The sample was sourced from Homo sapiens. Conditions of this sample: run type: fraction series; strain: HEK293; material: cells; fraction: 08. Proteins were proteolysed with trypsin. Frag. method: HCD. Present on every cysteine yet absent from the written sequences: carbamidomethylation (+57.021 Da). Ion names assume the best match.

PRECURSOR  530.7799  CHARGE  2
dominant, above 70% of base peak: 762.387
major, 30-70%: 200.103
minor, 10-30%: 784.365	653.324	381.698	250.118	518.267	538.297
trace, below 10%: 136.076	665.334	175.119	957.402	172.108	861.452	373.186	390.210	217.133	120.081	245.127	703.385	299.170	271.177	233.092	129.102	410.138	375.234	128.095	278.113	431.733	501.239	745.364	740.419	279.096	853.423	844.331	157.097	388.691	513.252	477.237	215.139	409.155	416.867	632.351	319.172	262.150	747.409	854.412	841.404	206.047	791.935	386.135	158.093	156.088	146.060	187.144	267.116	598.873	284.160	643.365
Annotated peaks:
* 175.119 = y1 +R
* 262.150 = y2 +S
* 319.172 = y3 +G
* 390.210 = y4 +A
* 518.267 = y5 +Q
* 665.334 = y6 +F
* 762.387 = y7 +P
* 381.698 = y7^2
* 861.452 = y8 +V
* 200.103 = b2 +[Carbamyl]-GV
* 299.170 = b3 +V
* 158.093 = y1-17
* 245.127 = y2-17
* 373.186 = y4-17
* 501.239 = y5-17
* 745.364 = y7-17
* 172.108 = a2
* 271.177 = a3
* 120.081 = imm(F)
Call: [Carbamyl]-GVVPFQAGSR (prob. 0.99)
Precursor mass error: -0.8 ppm | Explained intensity: 61% | Order not shown by the fragments: G1-V2